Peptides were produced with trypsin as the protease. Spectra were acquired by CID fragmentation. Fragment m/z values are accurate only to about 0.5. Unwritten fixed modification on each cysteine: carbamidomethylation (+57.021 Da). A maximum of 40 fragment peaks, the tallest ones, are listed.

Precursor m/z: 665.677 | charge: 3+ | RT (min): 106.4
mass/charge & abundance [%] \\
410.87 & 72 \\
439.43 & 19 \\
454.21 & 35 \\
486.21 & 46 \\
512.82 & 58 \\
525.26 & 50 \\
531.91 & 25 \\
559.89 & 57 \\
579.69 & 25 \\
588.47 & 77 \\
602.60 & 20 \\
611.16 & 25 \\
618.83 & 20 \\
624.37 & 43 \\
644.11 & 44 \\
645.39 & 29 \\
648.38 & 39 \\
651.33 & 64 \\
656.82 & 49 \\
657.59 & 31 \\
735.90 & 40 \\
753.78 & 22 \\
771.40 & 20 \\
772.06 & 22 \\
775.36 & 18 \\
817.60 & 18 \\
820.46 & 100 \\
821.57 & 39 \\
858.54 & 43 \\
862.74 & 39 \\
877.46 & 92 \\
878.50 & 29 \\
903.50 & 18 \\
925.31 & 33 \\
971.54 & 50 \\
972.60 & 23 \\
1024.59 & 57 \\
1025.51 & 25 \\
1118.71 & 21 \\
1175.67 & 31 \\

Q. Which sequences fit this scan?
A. ARLMQEEIFGPVVAFCK [0.99]

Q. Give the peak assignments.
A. {"410.87": "y(7)^2", "439.43": "y(8)^2", "454.21": "y(3)", "486.21": "b(8)^2", "512.82": "y(9)^2", "525.26": "y(4)", "559.89": "b(9)^2", "588.47": "b(10)^2", "624.37": "y(5)", "735.90": "b(13)^2", "771.40": "b(14)^2", "820.46": "y(7)", "821.57": "y(7) M+1", "858.54": "b(7)", "877.46": "y(8)", "878.50": "y(8) M+1", "925.31": "b(16)^2", "971.54": "b(8)", "972.60": "b(8) M+1", "1024.59": "y(9)", "1025.51": "y(9) M+1", "1118.71": "b(9)", "1175.67": "b(10)"}

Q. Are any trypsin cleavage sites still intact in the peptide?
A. Missed after R2; count 1.